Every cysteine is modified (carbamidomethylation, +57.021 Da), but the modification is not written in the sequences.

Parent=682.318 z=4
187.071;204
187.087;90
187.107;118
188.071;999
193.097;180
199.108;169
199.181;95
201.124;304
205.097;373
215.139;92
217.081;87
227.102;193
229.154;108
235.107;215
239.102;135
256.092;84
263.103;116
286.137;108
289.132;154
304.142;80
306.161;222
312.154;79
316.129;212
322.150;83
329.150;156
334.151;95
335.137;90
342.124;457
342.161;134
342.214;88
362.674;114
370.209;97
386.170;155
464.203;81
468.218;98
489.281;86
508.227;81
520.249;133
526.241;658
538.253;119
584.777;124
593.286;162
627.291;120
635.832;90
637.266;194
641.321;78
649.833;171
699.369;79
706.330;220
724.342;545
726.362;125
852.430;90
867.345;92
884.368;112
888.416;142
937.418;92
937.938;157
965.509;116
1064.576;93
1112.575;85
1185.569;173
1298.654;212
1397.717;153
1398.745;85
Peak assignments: 187.087 y1-18; 205.097 y1; 286.137 int VGE; 304.142 int PSH-18; 306.161 a2; 322.150 int PSH; 334.151 b2; 342.161 y2; 362.674 y6^2+; 508.227 y4-18; 520.249 int PTPSH; 526.241 y4; 593.286 b11^2+; 627.291 y5; 637.266 b5; 649.833 b12^2+; 699.369 b13^2+; 706.330 y6-18; 724.342 y6; 884.368 y7; 1185.569 b11; 1298.654 b12; 1397.717 b13
Assignment: WFESSGIHVAALVVGECCPTPSHW
Match confidence: 90%
Close rivals: none found
Cleavages seen: 11 of 23 | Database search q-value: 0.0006 | Source protein: Multifunctional protein CAD (CAD, P27708) | Location: 75-98 | Organism: Homo sapiens

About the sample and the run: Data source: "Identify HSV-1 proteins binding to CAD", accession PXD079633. The material is from Homo sapiens. Recorded for this sample: strain: HEK293T; material: cell lysate; genotype: overexpression of Flag-tagged CAD; treatment: HSV-1 infection. The protein sample was treated with trypsin for digestion. The fragmentation method was HCD, and the measurements were made on Q Exactive.